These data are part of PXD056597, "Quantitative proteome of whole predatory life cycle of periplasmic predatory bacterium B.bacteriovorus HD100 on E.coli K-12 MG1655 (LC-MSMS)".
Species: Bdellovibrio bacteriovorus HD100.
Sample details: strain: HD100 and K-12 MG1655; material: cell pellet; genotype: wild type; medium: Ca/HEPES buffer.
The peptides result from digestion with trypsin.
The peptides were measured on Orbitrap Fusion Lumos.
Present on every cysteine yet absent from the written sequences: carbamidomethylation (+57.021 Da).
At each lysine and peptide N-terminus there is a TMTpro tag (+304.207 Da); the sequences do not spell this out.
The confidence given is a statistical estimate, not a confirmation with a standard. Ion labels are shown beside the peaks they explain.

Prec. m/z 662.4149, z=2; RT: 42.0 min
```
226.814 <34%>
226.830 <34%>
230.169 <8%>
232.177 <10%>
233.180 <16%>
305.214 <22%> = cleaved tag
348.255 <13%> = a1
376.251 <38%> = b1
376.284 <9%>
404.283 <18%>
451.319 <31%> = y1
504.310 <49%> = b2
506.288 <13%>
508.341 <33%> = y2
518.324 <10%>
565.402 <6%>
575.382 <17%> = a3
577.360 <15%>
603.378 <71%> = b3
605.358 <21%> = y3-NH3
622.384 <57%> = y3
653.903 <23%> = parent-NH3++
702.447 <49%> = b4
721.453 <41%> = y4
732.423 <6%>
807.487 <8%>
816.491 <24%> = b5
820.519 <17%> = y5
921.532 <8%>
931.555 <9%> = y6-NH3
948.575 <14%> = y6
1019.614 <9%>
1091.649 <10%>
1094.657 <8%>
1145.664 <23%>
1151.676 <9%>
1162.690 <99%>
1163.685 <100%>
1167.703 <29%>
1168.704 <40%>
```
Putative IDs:
- AQVVNGK - 99%
Chemical formula: C46[13C]14H104N12[15N]4O16 | Precursor error: -1.1 ppm | Intensity explained: 50% | Backbone bonds with an ion: 6 of 6 | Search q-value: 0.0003 | Protein match: Hemolysin (yugS, Q6MQ43) | Location: 86-92 | Measured neutral mass: 1322.815 Da